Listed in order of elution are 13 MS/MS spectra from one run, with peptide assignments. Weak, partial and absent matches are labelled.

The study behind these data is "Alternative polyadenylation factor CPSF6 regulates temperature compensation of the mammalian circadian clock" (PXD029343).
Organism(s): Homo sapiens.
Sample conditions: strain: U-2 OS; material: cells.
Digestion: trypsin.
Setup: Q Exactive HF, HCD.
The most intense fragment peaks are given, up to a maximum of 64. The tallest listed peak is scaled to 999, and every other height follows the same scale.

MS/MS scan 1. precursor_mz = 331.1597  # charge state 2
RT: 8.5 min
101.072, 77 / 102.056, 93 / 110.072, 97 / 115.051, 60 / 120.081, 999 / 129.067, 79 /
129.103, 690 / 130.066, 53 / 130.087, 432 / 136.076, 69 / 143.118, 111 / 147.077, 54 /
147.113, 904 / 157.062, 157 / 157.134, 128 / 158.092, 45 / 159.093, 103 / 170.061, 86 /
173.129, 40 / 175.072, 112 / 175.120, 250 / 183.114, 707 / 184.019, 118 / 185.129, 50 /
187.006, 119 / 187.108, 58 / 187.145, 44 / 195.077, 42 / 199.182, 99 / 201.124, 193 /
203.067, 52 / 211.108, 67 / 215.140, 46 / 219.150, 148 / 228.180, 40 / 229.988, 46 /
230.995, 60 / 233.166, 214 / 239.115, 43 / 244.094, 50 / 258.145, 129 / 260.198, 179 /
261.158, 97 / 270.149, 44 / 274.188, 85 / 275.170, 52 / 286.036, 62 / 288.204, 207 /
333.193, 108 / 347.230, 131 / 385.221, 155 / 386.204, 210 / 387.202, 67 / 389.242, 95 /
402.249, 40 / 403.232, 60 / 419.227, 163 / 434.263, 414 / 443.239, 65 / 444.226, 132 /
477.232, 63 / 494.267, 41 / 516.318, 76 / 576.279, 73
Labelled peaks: nothing assigned
Candidate sequences: unknown
Measured neutral mass: 660.305 Da

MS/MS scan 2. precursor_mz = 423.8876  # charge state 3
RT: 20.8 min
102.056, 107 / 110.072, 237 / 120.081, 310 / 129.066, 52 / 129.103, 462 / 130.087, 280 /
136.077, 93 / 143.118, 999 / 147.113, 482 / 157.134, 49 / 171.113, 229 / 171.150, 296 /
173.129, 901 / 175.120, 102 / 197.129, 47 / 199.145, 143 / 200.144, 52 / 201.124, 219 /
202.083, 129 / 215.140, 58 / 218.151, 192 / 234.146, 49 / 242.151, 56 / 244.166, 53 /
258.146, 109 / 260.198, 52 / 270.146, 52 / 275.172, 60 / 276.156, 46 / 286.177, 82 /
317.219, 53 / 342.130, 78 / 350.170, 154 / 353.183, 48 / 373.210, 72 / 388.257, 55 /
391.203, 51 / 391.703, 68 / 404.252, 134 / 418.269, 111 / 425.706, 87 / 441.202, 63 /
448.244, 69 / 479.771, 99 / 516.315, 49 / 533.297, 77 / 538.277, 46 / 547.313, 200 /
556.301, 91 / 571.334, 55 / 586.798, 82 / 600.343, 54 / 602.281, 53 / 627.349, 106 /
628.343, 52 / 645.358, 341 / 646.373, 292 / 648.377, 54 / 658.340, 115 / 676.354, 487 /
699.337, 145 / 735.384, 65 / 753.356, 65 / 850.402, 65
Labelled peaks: nothing assigned
Candidate sequences: no peptide assigned
Measured neutral mass: 1268.641 Da

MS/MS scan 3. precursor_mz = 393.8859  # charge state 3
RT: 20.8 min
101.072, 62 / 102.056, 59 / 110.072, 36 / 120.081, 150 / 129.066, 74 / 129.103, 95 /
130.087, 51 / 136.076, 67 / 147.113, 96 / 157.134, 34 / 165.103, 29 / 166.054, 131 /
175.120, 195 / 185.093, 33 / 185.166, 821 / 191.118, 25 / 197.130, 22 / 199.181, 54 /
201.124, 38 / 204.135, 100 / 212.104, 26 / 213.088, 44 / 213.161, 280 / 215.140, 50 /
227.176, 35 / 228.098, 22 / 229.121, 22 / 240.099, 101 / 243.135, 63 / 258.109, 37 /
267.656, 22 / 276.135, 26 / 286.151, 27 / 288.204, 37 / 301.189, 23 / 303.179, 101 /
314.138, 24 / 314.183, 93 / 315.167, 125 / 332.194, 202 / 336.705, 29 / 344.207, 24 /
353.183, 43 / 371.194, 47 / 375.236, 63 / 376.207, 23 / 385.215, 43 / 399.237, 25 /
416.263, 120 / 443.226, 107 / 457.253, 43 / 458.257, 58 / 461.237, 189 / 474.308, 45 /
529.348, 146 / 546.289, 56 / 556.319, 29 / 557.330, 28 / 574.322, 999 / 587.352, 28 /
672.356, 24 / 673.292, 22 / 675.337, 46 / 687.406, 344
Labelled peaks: 147.11 y1+ +K, 204.14 y2+ +G, 461.24 y4+ +QE, 574.32 y5+ +I, 687.41 y6+ +L, 344.21 y6++, 129.10 y1-H2O+, 130.09 y1-NH3+, 315.17 y3-H2O+, 443.23 y4-H2O+, 353.18 int IQE-H2O, 371.19 int IQE, 101.07 Imm-Q, 102.06 Imm-E, 136.08 Imm-Y
Candidate sequences: {"YAEKLIQEGK as its M+1 isotope": "low"}
Measured neutral mass: 1178.636 Da (M+1 peak)

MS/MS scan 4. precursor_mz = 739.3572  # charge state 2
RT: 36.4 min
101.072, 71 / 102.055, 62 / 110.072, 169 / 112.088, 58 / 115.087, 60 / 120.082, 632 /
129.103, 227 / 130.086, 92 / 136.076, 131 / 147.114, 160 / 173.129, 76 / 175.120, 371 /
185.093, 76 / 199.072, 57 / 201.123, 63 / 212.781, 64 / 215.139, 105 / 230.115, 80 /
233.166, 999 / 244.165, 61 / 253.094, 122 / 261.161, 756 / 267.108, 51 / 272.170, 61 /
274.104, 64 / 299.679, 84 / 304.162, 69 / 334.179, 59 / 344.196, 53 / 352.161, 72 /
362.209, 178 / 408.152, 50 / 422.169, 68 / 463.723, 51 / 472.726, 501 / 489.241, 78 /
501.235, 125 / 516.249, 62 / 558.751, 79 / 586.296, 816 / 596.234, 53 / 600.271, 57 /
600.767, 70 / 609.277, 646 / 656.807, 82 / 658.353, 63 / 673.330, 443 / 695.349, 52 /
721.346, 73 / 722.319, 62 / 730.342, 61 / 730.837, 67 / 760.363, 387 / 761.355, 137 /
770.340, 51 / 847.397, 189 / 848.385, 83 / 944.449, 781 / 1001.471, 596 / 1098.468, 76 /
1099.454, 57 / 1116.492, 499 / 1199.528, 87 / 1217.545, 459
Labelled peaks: nothing assigned
Candidate sequences: no peptide assigned
Measured neutral mass: 1476.700 Da

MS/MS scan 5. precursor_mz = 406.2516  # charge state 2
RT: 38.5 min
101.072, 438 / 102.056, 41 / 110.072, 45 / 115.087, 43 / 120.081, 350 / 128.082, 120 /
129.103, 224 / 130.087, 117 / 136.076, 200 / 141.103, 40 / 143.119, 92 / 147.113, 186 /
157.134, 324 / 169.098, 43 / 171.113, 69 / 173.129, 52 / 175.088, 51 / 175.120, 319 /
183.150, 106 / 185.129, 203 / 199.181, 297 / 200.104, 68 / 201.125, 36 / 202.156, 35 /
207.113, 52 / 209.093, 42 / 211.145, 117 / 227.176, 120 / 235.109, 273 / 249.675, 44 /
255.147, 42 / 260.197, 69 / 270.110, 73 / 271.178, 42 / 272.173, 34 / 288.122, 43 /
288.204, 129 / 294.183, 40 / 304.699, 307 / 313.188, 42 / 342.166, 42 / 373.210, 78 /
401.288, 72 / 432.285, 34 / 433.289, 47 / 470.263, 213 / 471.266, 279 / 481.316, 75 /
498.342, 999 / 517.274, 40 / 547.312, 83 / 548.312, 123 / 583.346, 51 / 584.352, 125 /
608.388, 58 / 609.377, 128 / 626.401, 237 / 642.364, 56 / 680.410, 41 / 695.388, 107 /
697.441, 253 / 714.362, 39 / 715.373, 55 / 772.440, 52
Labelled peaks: nothing assigned
Candidate sequences: unassigned
Measured neutral mass: 810.489 Da

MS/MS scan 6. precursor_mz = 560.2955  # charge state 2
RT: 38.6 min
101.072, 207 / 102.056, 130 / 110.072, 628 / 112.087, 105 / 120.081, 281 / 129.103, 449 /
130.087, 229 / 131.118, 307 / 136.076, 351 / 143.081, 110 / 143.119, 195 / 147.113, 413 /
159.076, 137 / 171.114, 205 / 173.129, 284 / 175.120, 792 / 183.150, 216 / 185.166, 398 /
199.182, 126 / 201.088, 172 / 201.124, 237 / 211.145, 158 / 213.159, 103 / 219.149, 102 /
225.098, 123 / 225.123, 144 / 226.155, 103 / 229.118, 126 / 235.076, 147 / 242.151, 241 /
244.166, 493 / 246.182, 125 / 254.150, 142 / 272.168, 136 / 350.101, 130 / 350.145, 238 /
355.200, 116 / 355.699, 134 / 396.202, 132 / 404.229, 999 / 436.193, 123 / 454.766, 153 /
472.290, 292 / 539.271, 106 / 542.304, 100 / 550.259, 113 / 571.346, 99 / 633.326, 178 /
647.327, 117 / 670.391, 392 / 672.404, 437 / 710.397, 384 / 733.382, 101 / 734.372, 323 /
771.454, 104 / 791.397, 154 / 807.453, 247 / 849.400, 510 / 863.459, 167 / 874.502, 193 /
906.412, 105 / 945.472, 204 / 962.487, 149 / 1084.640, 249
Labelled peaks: nothing assigned
Candidate sequences: none found
Measured neutral mass: 1118.576 Da

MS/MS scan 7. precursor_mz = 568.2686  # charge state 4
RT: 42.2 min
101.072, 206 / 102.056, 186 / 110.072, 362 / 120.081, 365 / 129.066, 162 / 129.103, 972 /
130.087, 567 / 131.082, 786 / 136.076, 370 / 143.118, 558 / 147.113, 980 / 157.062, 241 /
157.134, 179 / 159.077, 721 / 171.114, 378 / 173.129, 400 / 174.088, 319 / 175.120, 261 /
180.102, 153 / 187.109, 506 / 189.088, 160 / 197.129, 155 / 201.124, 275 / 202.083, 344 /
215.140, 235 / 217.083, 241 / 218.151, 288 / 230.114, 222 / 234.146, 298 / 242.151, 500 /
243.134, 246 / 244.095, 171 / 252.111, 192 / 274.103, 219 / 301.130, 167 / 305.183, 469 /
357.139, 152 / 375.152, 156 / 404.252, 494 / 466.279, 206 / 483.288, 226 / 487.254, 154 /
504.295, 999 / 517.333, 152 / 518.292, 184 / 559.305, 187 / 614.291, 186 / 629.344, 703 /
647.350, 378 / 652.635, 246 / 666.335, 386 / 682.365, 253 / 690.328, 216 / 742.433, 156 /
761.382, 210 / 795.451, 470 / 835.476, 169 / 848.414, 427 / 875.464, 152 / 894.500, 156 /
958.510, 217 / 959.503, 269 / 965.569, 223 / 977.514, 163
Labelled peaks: nothing assigned
Candidate sequences: unassigned
Measured neutral mass: 2269.045 Da

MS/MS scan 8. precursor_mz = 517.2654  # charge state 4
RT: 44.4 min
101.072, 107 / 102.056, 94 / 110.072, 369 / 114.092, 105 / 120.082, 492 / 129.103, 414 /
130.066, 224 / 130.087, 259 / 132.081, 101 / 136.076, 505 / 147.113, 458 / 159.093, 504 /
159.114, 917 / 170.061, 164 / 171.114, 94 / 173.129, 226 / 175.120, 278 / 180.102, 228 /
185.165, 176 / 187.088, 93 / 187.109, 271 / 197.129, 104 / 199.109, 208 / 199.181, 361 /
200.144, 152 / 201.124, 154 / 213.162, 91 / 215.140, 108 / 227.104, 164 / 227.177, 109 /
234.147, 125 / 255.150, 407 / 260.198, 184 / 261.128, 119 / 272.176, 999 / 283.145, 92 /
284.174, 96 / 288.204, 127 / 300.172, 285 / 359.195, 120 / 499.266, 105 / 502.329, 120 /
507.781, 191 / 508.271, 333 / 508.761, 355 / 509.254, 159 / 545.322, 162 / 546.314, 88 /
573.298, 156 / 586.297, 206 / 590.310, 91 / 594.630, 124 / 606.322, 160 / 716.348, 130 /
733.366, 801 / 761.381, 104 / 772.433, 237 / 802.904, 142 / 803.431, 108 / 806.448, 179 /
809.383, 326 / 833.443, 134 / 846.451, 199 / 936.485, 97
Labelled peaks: nothing assigned
Candidate sequences: no confident match
Measured neutral mass: 2065.032 Da

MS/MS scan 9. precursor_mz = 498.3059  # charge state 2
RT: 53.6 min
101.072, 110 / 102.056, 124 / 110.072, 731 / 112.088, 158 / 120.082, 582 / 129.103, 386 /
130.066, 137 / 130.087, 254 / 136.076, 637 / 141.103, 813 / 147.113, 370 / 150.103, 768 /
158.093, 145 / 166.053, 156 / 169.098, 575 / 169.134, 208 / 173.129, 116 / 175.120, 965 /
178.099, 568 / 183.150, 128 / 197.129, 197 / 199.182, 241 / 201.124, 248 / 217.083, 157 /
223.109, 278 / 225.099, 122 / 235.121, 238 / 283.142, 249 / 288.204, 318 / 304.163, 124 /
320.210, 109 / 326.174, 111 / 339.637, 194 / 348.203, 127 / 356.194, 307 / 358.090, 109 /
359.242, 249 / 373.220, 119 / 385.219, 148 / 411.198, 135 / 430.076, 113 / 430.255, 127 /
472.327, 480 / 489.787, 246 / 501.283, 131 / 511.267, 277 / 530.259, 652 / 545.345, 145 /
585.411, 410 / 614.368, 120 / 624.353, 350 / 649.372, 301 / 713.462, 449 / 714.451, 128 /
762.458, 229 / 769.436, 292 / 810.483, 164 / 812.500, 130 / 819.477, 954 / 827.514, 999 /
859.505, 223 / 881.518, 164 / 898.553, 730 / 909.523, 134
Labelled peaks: 175.12 y1+ +R, 288.20 y2+ +L, 359.24 y3+ +A, 472.33 y4+ +L, 585.41 y5+ +L, 827.51 y7+ +NQ, 898.55 y8+ +A, 169.10 b2+ +PA, 283.14 b3+ +N, 411.20 b4+ +Q, 158.09 y1-NH3+, 810.48 y7-NH3+, 881.52 y8-NH3+, 141.10 a2+, 489.79 precursor-NH3++, 356.19 int NQL, 101.07 Imm-Q, 112.09 Imm-R-NH3
Candidate sequences: {"PANQLLALR": "fairly high"}
Monoisotopic mass: 994.5924 Da
Cleavages seen: 8 of 8
Measured neutral mass: 994.597 Da

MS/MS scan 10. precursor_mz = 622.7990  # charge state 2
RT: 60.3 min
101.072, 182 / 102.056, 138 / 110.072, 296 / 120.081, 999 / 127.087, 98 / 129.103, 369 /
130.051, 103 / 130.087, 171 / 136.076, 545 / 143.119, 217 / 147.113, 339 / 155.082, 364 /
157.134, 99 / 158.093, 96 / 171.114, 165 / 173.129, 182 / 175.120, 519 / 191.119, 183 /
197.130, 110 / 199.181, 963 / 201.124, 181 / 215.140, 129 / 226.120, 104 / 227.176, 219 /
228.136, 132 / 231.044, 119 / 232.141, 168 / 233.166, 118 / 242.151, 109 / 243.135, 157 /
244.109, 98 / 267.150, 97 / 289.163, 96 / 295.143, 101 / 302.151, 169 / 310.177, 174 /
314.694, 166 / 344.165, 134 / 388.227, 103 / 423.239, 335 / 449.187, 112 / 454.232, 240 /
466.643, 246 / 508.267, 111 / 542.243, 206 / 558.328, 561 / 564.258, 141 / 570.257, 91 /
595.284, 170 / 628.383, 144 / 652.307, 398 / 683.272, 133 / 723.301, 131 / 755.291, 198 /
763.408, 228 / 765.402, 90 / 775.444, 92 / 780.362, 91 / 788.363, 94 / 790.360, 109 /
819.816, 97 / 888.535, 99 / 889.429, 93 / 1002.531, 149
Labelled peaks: nothing assigned
Candidate sequences: unknown
Measured neutral mass: 1243.583 Da

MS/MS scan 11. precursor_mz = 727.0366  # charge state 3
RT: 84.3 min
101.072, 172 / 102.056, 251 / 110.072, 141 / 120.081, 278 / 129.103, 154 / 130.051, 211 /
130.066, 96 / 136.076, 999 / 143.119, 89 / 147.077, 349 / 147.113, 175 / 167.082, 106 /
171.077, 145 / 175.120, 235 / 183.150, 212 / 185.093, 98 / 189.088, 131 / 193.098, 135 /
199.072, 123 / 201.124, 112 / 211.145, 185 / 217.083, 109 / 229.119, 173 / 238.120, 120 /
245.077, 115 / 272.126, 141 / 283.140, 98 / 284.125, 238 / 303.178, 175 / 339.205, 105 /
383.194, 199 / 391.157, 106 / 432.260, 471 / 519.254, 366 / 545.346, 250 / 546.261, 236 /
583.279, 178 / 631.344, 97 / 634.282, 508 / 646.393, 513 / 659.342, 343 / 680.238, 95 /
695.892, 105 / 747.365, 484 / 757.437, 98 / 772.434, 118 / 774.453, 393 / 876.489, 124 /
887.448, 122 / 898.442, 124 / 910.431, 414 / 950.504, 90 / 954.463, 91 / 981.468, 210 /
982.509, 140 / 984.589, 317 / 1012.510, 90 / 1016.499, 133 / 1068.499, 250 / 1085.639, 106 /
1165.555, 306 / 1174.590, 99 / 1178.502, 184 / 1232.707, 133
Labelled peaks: nothing assigned
Candidate sequences: no peptide assigned
Measured neutral mass: 2178.088 Da

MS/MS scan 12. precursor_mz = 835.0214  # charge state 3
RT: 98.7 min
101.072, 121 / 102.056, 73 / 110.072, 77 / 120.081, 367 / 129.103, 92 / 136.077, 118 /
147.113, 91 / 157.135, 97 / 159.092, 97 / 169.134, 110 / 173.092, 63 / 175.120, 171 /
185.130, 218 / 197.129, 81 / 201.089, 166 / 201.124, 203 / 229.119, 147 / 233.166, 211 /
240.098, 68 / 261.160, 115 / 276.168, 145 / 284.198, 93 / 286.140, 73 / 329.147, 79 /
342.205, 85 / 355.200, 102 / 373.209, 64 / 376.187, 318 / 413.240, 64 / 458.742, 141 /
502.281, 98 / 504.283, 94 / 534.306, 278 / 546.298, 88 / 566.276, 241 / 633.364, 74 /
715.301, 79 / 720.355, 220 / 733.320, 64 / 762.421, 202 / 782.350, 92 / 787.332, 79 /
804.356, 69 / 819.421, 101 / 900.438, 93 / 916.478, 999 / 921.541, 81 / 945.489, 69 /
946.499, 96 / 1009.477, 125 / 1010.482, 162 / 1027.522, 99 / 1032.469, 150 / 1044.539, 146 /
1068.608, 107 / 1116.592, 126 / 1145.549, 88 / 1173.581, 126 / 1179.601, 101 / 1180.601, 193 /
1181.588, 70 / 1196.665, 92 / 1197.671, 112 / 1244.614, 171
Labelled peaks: nothing assigned
Candidate sequences: unknown
Measured neutral mass: 2502.042 Da
Several fragments fit a peptide of similar m/z: EVNENFAIDLIAEQPVSEVETR (3+, m/z 834.76): 175.12 y1+, 229.12 b2+, 276.17 y2+, 720.36 y6+, 733.32 b6+, 804.36 b7+, 819.42 y7+, 916.48 y8+, 1032.47 b9+, 1044.54 y9+, 1145.55 b10+, 1173.58 y10+, 1244.61 y11+

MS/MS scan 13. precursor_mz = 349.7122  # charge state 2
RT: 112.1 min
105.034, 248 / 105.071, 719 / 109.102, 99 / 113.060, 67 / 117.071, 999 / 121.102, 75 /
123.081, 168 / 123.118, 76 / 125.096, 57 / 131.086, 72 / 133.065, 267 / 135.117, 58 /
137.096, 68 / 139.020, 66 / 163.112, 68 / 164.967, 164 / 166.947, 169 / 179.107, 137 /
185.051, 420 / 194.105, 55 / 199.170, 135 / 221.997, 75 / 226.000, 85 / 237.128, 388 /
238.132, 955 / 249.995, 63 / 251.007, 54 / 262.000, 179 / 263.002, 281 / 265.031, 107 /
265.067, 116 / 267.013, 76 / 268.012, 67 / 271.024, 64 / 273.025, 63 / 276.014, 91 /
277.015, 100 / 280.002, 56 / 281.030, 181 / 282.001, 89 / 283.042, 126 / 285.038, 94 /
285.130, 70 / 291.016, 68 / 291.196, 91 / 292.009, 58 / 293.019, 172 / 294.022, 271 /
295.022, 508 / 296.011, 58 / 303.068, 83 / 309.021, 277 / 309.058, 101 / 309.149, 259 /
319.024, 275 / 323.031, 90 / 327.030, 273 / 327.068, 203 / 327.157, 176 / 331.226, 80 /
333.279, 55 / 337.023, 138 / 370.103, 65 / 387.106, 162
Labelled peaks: nothing assigned
Candidate sequences: no peptide assigned
Measured neutral mass: 697.410 Da